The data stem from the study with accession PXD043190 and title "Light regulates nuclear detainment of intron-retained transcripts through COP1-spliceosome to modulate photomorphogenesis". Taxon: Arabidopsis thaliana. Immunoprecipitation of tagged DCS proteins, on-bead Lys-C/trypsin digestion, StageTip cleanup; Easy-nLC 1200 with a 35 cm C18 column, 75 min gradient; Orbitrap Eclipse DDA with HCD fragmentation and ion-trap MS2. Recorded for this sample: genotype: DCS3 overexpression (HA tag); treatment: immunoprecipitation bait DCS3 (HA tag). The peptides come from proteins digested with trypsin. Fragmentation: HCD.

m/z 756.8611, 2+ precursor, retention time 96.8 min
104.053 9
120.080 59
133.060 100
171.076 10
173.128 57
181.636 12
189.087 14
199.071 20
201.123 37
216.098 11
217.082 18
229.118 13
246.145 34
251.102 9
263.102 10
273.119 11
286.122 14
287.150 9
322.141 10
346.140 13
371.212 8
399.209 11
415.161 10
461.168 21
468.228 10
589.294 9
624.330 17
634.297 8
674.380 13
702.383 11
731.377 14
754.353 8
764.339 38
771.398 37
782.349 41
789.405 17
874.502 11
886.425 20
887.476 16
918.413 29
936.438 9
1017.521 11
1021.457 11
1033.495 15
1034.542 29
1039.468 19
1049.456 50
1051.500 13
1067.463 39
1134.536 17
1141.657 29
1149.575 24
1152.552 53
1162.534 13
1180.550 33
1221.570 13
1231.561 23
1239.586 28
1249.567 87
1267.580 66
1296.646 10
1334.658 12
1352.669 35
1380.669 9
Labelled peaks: 133.060 = y1 | 246.145 = y2 | 731.377 = y7 | 887.476 = y8 | 1034.542 = y9 | 1149.575 = y10 | 1296.646 = y11 | 217.082 = b2 | 782.349 = b6 | 1067.463 = b9 | 1180.550 = b10 | 1267.580 = b11 | 634.297 = b11 2+ | 1380.669 = b12 | 229.118 = y2-NH3 | 1017.521 = y9-NH3 | 199.071 = b2-H2O | 346.140 = b3-H2O | 461.168 = b4-H2O | 764.339 = b6-H2O | 918.413 = b8-H2O | 1049.456 = b9-H2O | 1162.534 = b10-H2O | 1249.567 = b11-H2O | 189.087 = a2 | 754.353 = a6 | 1039.468 = a9 | 1152.552 = a10 | 1239.586 = a11 | 1352.669 = a12 | 173.128 = internal-IS-CO | 201.123 = internal-IS | 263.102 = internal-FD | 286.122 = internal-PGM | 399.209 = internal-PGMI | 104.053 = imm(M) | 120.080 = imm(F)
Best hit: ESFDFRPGMISIN
Confidence: 99%
Could also be: none found
Molecular formula: C67H101N17O21S
Mass error: -0.1 ppm
Bonds covered: 9 of 12
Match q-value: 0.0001
Protein match: S-adenosylmethionine synthase 4 (METK4, Q9LUT2)
Residues: 339-351
Precursor neutral mass: 1511.708 Da
Peptide ends: one end was not made by the enzyme
Residues whose order the peaks leave open: E1-S2, P7-M9